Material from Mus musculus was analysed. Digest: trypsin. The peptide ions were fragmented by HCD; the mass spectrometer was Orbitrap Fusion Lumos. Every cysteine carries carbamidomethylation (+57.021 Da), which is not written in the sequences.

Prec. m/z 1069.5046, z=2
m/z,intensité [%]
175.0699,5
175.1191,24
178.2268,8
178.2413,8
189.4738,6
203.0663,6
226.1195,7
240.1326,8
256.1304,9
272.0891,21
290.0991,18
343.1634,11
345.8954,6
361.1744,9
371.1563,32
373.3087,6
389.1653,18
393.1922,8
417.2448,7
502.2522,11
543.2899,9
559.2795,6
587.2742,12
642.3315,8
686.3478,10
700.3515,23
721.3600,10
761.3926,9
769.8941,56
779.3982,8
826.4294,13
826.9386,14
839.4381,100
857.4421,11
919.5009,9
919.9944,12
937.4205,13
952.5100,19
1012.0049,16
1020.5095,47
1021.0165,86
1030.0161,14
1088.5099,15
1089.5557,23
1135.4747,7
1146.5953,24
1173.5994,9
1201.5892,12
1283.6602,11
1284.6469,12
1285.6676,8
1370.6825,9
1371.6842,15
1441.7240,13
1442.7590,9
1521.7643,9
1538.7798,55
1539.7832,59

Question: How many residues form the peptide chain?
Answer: Residue count: 20.

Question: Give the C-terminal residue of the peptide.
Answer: R, arginine.

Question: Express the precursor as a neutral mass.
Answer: It is 2136.995 Da, since (m/z − 1.00728) × 2 gives that value.

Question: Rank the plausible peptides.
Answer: SDSVLPASHGHLPQAGS[+79.9663]LER
Estimated confidence: 0.99

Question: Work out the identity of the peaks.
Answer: [(175.0699, "a2"), (175.1191, "y1"), (203.0663, "b2"), (226.1195, "int PQ"), (256.1304, "int PAS"), (272.0891, "b3-H2O"), (290.0991, "b3"), (361.1744, "a4"), (371.1563, "b4-H2O"), (389.1653, "b4"), (417.2448, "y3"), (502.2522, "b5"), (543.2899, "y5-H3PO4"), (642.3315, "y12-H3PO4++"), (721.3600, "y14-H3PO4++"), (769.8941, "y15-H3PO4++"), (826.4294, "y16-H3PO4++"), (826.9386, "y16-H3PO4++ 13C"), (839.4381, "y8-H3PO4"), (919.5009, "y18-H3PO4++"), (919.9944, "y18-H3PO4++ 13C"), (937.4205, "y8"), (952.5100, "y9-H3PO4"), (1020.5095, "p-H3PO4++"), (1021.0165, "p-H3PO4++ 13C"), (1088.5099, "b11"), (1146.5953, "y11-H3PO4"), (1173.5994, "a12"), (1201.5892, "b12"), (1283.6602, "y12-H3PO4"), (1370.6825, "y13-H3PO4"), (1371.6842, "y13-H3PO4 13C"), (1441.7240, "y14-H3PO4"), (1538.7798, "y15-H3PO4"), (1539.7832, "y15-H3PO4 13C")]